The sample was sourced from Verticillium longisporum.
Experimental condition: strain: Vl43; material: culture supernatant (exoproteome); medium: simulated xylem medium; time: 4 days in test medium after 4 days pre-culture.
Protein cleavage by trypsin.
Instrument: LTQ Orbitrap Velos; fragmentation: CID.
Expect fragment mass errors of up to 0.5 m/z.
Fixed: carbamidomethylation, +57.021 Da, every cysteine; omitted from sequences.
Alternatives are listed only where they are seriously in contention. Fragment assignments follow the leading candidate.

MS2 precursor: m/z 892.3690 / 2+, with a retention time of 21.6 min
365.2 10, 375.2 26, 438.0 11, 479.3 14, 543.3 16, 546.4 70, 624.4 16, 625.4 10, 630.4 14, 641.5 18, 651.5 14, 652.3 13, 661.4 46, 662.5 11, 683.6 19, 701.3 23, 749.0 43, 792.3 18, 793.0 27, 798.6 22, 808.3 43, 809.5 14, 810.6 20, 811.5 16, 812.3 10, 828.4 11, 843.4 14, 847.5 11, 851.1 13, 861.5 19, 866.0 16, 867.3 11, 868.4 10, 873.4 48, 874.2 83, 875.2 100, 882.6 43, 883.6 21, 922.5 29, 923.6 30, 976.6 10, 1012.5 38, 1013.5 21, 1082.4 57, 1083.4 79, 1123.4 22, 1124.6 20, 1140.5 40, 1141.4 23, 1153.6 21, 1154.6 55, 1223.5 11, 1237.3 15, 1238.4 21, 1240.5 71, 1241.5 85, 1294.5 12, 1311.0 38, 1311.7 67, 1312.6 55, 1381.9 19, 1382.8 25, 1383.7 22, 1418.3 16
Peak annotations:
* 1241.5 = y11
* 1083.4 = y9
* 546.4 = y5
* 1154.6 = y10
* 1312.6 = y12
* 661.4 = y6
* 808.3 = y7
* 923.6 = y8
* 793.0 = y15^2
* 375.2 = y3
* 701.3 = b8
* 1123.4 = b11
* 1238.4 = b12
* 861.5 = b9
* 543.3 = b6
* 809.5 = y7 M+1
* 630.4 = b7
* 843.4 = b9-H2O
* 1294.5 = y12-H2O
* 1223.5 = y11-H2O
* 662.5 = y6 M+1
* 976.6 = b10
Assignment: AQNSAASACN(+0.98)FDGNAER
Confidence in the match: 98%
Modified residues: deamidation on N10 | Matched intensity: 38% | Backbone bonds with an ion: 10 of 16 | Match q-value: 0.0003 | Residues whose order the peaks leave open: A1-Q2, N3-A5, G13-N14, A15-R17